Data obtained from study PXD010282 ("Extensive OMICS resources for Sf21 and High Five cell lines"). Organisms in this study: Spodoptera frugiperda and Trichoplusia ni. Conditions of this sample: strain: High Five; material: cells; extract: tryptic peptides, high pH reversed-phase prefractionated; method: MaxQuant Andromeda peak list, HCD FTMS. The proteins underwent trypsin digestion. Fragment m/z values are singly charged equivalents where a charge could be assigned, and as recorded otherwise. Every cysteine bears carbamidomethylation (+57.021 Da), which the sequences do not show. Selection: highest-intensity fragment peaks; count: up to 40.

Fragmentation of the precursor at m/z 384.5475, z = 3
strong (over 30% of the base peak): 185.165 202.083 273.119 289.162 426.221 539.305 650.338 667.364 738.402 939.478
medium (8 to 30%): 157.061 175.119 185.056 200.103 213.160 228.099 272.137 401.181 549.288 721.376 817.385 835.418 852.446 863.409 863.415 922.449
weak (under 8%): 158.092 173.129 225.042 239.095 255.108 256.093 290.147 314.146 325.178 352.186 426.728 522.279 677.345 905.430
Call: VISNAQLHNR, 99%
Modified residues: none
Elemental formula: C48H82N18O15
Mass error: -0.0 ppm
Cleavages seen: 8 of 9
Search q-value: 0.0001
From protein: Phospholipase A-2-activating protein (LOC113502317, A0A7E5WG13)
Location: 735-744
Species: Trichoplusia ni
Observed mass: 1150.621 Da
Annotated peaks: y1 = 175.119; y2 = 289.162; y3 = 426.221; y4 = 539.305; y5 = 667.364; y6 = 738.402; y7 = 852.446; y7 2+ = 426.728; y8 = 939.478; b2 = 213.160; y1-NH3 = 158.092; y2-NH3 = 272.137; y4-NH3 = 522.279; y5-NH3 = 650.338; y6-NH3 = 721.376; y7-NH3 = 835.418; y8-NH3 = 922.449; a2 = 185.165; internal AQ = 200.103; internal SN = 202.083; internal SNA-H2O = 255.108; internal SNA = 273.119; internal NAQ = 314.146; internal SNAQ = 401.181